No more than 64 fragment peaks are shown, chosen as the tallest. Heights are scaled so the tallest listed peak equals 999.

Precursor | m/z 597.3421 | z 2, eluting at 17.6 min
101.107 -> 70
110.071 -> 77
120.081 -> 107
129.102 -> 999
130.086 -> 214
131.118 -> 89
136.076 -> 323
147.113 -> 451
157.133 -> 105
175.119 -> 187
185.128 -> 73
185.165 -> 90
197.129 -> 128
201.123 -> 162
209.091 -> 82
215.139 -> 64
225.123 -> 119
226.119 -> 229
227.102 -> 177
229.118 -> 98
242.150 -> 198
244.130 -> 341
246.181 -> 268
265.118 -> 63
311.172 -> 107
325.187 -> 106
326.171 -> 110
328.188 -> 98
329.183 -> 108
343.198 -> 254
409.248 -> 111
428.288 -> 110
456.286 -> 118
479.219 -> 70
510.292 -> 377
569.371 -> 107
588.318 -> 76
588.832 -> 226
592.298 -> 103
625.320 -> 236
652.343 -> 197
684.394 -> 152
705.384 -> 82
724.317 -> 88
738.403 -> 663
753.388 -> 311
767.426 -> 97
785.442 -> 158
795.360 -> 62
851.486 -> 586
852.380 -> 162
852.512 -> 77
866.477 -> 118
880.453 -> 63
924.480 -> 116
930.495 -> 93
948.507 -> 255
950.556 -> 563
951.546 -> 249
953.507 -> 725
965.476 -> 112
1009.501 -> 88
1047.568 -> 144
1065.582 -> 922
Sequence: KDVIIDTYVK [confident, 99%]
Modified residues: none
Monoisotopic mass: 1192.6703 Da
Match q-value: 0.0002
Protein: Protein HflC (hflC, Q9KV08)
Position in protein: 85-94
Precursor neutral mass: 1192.670 Da
Residues whose order the peaks leave open: none
Matched peaks: 147.113 y_1; 246.181 y_2; 409.248 y_3; 510.292 y_4; 625.320 y_5; 738.403 y_6; 851.486 y_7; 950.556 y_8; 1065.582 y_9; 244.130 b_2; 343.198 b_3; 456.286 b_4; 569.371 b_5; 684.394 b_6; 785.442 b_7; 948.507 b_8; 1047.568 b_9; 129.102 y_1-H2O; 130.086 y_1-NH3; 226.119 b_2-H2O; 227.102 b_2-NH3; 325.187 b_3-H2O; 326.171 b_3-NH3; 767.426 b_7-H2O; 930.495 b_8-H2O; 101.107 a_1; 428.288 a_4; 588.832 prec-NH3 2+; 201.123 int(ID-CO); 229.118 int(ID); 265.118 int(TY); 328.188 int(DVI); 136.076 immonium Y
Probably mixed in: IQSITGSVAYR, 2+, precursor 597.83. Ions: 175.119 y_1; 242.150 b_2; 329.183 b_3; 652.343 y_6; 753.388 y_7; 866.477 y_8; 953.507 y_9

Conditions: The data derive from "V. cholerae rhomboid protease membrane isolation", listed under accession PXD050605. Source organism: Vibrio cholerae O1 biovar El Tor str. N16961. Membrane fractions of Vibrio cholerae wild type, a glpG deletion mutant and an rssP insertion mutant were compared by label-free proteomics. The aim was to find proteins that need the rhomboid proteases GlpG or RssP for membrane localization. The sample: strain: N16961; material: membrane fraction; fraction: gel band 10. Cleavage enzyme: trypsin. Instrument | Orbitrap Fusion Lumos.